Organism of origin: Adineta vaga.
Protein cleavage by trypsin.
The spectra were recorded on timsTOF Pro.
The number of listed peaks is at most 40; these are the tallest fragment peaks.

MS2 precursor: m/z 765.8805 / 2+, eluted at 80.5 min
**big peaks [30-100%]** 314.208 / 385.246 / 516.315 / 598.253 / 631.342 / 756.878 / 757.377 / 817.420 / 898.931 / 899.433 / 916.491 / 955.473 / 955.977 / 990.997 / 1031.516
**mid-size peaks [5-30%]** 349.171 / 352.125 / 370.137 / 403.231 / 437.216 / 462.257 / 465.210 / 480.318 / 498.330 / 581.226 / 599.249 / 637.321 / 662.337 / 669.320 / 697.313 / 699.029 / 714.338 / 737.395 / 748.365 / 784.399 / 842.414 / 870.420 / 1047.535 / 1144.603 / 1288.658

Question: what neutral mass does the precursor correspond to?
The value is 1529.746 Da, the product of (m/z − 1.00728) and 2.

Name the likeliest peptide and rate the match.
QNGSIDVWDIIDR
Match probability: 99%
Other contenders: none

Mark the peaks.
757.38 (precursor-H2O 2+ iso1), 817.42 (y6), 756.88 (precursor-H2O 2+), 1031.52 (y8), 631.34 (y5), 598.25 (b6-NH3), 916.49 (y7), 516.32 (y4), 1144.60 (y9), 370.14 (b4-NH3), 403.23 (y3), 1288.66 (y11), 697.31 (b7-NH3), 714.34 (b7)
Another precursor seems to contribute: TVLAIGGDLSDADYIKEAIDSK (3+), giving 314.21 (b3), 349.17 (y3), 385.25 (b4), 462.26 (y4), 498.33 (b5), 662.34 (y6)